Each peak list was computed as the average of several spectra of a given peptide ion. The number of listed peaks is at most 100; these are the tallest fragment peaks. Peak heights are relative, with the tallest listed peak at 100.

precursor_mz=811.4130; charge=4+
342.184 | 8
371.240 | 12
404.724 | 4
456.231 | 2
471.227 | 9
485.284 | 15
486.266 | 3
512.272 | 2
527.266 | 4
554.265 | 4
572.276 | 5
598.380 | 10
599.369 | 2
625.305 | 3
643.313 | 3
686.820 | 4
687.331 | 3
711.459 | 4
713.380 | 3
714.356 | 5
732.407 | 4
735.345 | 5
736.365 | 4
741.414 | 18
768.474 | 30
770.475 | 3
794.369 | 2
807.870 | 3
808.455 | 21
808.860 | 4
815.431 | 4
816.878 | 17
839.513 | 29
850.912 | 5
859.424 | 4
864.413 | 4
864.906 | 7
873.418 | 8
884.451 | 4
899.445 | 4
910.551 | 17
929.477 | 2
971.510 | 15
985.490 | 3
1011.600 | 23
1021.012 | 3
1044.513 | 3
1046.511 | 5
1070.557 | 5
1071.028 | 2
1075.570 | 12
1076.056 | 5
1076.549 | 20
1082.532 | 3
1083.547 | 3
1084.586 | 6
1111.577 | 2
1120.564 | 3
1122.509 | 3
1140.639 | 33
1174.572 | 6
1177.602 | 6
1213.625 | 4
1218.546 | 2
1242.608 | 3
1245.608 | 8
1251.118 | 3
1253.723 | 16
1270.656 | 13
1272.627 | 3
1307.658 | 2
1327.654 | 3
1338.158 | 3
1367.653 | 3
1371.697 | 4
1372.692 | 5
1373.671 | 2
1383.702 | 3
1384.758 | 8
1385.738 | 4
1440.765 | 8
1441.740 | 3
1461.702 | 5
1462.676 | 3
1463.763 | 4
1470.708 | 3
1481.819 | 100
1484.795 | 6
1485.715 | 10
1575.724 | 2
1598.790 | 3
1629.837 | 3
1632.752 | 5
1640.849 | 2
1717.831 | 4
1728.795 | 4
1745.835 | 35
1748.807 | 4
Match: YPHLPYQFQASENGLPM[Oxidation]IETAAGLLNPVR
Probability: 85%
Also possible: YPHLPYQFQASENGLP[Oxidation]MIETAAGLLNPVR, probability 15%
These differ only in where the modification sits.
Mods: oxidation on M17; Molecular formula: C147H224N38O43S; Share of listed intensity explained: 39%; Backbone bonds with an ion: 16 of 28
Fragment ions (best match): y(3) (371.240), y(4) (485.284), y(6) (711.459), int. PYQFQA (735.345), y(7) (768.474), b(14)-H2O++ (807.870), b(14)++ (816.878), y(8) (839.513), b(15)-H2O++ (864.413), b(15)-NH3++ (864.906), b(15)++ (873.418), b(7) (899.445), y(9) (910.551), y(10) (1011.600), b(8) (1046.511), y(11) (1140.639), b(9) (1174.572), b(10) (1245.608), y(12) (1253.723), b(13) (1575.724), b(14) (1632.752), a(15) (1717.831), b(15)-NH3 (1728.795), b(15) (1745.835)

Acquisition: Biological source: Escherichia coli. Fragmentation: HCD.